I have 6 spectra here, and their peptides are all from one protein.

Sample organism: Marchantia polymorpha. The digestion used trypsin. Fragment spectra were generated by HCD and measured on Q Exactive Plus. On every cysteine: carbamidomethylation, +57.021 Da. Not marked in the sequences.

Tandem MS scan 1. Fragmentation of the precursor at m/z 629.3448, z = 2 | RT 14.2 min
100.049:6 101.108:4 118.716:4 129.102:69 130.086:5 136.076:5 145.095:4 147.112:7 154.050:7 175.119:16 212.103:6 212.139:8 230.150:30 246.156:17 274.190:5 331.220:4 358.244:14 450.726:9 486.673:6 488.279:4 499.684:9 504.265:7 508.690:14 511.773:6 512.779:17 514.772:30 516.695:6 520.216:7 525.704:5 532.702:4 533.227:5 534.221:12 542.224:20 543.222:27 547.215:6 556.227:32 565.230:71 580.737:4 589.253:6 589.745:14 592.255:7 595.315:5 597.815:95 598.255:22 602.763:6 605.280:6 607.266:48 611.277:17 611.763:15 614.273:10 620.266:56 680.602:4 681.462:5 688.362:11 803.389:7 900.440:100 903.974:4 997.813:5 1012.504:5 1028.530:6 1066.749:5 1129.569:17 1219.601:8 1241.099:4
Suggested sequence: KTKPDAELEAR
Chance of being right: 99%
Annotation:
a1: 101.108
y1: 175.119
b2-H2O: 212.139
b2: 230.150
y2: 246.156
b3: 358.244
y8(2+): 450.726
y4: 488.279
y9(2+): 514.772
y6: 688.362
y7: 803.389
y8: 900.440
y9: 1028.530

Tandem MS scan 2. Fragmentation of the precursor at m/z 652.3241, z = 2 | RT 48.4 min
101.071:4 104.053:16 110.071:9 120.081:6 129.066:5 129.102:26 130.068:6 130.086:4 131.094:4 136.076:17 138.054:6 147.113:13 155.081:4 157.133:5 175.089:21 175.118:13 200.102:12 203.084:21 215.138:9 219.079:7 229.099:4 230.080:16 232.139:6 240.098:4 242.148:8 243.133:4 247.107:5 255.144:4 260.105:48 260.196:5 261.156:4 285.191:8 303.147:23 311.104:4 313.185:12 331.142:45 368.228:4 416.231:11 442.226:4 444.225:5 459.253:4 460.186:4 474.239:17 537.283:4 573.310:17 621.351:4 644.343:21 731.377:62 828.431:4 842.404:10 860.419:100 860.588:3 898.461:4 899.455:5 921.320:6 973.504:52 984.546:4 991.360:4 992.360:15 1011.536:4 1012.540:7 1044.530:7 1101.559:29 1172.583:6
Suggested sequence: MAGAIESAVNQGR
Chance of being right: 99%
Annotation:
Q immonium: 101.071
M immonium: 104.053
internal AG: 129.066
a2: 175.089
y1: 175.118
internal AGA: 200.102
b2: 203.084
internal IE-CO: 215.138
y2: 232.139
internal GAI: 242.148
internal IE: 243.133
b3: 260.105
a4: 303.147
internal AGAI: 313.185
b4: 331.142
a5: 416.231
b5: 444.225
y4: 474.239
y5: 573.310
y6: 644.343
y7: 731.377
y8-H2O: 842.404
y8: 860.419
y9: 973.504
y10: 1044.530
y11: 1101.559

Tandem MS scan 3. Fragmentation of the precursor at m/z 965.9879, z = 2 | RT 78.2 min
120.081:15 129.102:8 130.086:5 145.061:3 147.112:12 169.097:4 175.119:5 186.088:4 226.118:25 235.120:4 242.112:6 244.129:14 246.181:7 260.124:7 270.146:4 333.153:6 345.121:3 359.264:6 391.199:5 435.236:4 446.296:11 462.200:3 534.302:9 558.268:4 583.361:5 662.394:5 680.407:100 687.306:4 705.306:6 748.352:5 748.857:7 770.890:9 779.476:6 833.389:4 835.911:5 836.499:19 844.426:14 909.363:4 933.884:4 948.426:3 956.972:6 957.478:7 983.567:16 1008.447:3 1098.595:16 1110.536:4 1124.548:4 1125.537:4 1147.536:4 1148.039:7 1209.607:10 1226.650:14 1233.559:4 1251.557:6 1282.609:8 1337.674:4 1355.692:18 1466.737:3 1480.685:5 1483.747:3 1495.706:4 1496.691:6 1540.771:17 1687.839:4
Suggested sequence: GSVFGQEQDFGVPHSLVK
Chance of being right: 99%
Annotation:
F immonium: 120.081
y1-H2O: 129.102
y1-NH3: 130.086
b2: 145.061
y1: 147.112
internal GQ: 186.088
b3-H2O: 226.118
internal PH: 235.120
b3: 244.129
y2: 246.181
internal FGQ: 333.153
y3: 359.264
b4: 391.199
internal PHSL: 435.236
y4: 446.296
internal FGQE: 462.200
internal PHSLV: 534.302
b6-H2O: 558.268
y5: 583.361
y6-H2O: 662.394
y6: 680.407
b7-H2O: 687.306
y14(2+): 770.890
y7: 779.476
y15-NH3(2+): 835.911
y8: 836.499
y15(2+): 844.426
parent-H2O(2+): 956.972
parent-NH3(2+): 957.478
y9: 983.567
y10: 1098.595
y11: 1226.650
b12-H2O: 1233.559
b12: 1251.557
y12-H2O: 1337.674
y12: 1355.692
y13-NH3: 1466.737
y13: 1483.747
y14: 1540.771
y15: 1687.839

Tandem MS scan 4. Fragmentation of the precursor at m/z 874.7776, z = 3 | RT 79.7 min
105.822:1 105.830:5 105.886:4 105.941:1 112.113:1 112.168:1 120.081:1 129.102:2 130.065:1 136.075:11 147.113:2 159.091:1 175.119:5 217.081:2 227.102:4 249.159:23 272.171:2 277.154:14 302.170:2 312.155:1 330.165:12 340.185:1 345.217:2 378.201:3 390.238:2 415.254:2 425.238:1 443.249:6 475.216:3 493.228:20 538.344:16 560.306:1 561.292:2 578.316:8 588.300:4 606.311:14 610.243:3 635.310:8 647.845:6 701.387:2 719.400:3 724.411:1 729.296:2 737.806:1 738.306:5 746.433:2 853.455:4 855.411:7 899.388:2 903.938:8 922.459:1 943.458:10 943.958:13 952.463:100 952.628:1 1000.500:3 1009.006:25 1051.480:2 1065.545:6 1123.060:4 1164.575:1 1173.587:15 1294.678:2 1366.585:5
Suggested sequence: YITDIIPPGNEDLRGDEADHIIR
Chance of being right: 99%
Annotation:
Y immonium: 136.075
y1: 175.119
internal TD: 217.081
a2: 249.159
b2: 277.154
internal ITD-H2O: 312.155
internal ITD: 330.165
b3: 378.201
internal ITDI: 443.249
b4-H2O: 475.216
b4: 493.228
y4: 538.344
a5: 578.316
b5-H2O: 588.300
b5: 606.311
internal PPGNED: 610.243
y11(2+): 647.845
b6-H2O: 701.387
b6: 719.400
y6: 724.411
y7: 853.455
y15(2+): 855.411
y16(2+): 903.938
y17-H2O(2+): 943.458
y17-NH3(2+): 943.958
y17(2+): 952.463
y18-NH3(2+): 1000.500
y18(2+): 1009.006
y19(2+): 1065.545
y20(2+): 1123.060
y10-NH3: 1164.575
y21(2+): 1173.587
y11: 1294.678

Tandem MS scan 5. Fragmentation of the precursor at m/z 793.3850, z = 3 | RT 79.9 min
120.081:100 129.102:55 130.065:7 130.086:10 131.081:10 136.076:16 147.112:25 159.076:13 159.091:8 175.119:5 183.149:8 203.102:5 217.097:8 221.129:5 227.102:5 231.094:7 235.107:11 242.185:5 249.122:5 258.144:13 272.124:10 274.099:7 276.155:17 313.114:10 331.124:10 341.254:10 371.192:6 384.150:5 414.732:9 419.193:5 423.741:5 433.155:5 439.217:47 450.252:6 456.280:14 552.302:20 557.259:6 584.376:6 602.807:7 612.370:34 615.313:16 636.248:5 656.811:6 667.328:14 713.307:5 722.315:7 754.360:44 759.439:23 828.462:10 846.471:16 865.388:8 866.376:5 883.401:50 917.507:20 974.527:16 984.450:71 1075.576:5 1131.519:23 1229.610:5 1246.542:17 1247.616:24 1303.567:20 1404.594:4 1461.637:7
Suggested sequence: KIVDGVFSAGTGDFTESDIYEK
Chance of being right: 99%
Annotation:
F immonium: 120.081
y1-H2O: 129.102
y1-NH3: 130.086
internal SA-CO: 131.081
Y immonium: 136.076
y1: 147.112
internal SA: 159.076
internal FS-H2O: 217.097
internal FT-CO: 221.129
internal FS: 235.107
b2: 242.185
internal FT: 249.122
y2-H2O: 258.144
internal VDG: 272.124
y2: 276.155
internal GTGD: 331.124
b3: 341.254
internal VDGV: 371.192
b8-H2O(2+): 414.732
internal DGVF: 419.193
b8(2+): 423.741
internal TESD: 433.155
y3: 439.217
b9-H2O(2+): 450.252
b4: 456.280
y4: 552.302
y9-H2O(2+): 557.259
a6: 584.376
b6: 612.370
b13-H2O(2+): 615.313
y5: 667.328
y13-H2O(2+): 722.315
y6: 754.360
b7: 759.439
b8-H2O: 828.462
b8: 846.471
y7-H2O: 865.388
y7-NH3: 866.376
y7: 883.401
b9: 917.507
b10: 974.527
y8: 984.450
b11: 1075.576
y9: 1131.519
b13-H2O: 1229.610
y10: 1246.542
b13: 1247.616
y11: 1303.567
y13: 1461.637

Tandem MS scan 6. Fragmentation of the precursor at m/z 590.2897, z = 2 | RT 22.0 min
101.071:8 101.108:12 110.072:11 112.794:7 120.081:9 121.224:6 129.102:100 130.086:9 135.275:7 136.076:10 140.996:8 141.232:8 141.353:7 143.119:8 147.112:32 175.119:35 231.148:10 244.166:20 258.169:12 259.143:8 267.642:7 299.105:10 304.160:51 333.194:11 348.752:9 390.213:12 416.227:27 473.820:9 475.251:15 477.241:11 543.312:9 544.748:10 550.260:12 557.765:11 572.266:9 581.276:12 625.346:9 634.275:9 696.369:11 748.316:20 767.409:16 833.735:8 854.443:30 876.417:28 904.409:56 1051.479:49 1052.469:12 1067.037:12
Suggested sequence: KFGVNTNDER
Chance of being right: 99%
Annotation:
a1: 101.108
F immonium: 120.081
y1: 175.119
b2-NH3: 259.143
y2: 304.160
b3: 333.194
parent-H2O(2+): 581.276
y5: 634.275
y6: 748.316
b8: 876.417
y8: 904.409
y9: 1051.479

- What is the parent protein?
  Uncharacterized protein (AXG93_1712s1150, A0A176VYW6).

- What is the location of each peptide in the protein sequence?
  GSVFGQEQDFGVPHSLVK (77-94), KFGVNTNDER (184-193), YITDIIPPGNEDLRGDEADHIIR (205-227), KTKPDAELEAR (693-703), MAGAIESAVNQGR (833-845), KIVDGVFSAGTGDFTESDIYEK (876-897).

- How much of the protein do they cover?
  9%, that is 97 of 1023 residues.